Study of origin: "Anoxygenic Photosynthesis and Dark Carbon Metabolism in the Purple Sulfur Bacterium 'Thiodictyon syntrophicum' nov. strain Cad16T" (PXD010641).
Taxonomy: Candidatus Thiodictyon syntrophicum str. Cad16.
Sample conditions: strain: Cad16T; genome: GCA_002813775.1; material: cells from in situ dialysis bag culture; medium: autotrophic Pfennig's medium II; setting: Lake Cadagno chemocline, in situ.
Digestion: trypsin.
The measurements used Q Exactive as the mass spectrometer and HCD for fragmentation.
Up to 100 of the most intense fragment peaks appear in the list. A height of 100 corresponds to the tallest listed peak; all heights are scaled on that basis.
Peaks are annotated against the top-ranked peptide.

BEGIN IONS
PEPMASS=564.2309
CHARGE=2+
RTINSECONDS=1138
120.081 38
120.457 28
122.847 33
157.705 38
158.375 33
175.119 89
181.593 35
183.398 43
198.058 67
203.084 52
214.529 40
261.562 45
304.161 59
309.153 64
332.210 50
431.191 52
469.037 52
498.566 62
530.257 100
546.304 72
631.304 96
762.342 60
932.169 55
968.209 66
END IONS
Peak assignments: 175.119 y1, 304.161 y2, 530.257 y4, 631.304 y5, 762.342 y6
Rank 1: M(+15.99)M(+15.99)AMTPEER [0.95]
Chemical formula: C43H74N12O17S3
Precursor error: +1.4 ppm
Share of listed intensity explained: 30%
Bond coverage: 5 of 8
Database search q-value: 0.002
Protein: LTXXQ motif family protein (THSYN_02315, A0A2K8U2U6)
Observed mass: 1126.447 Da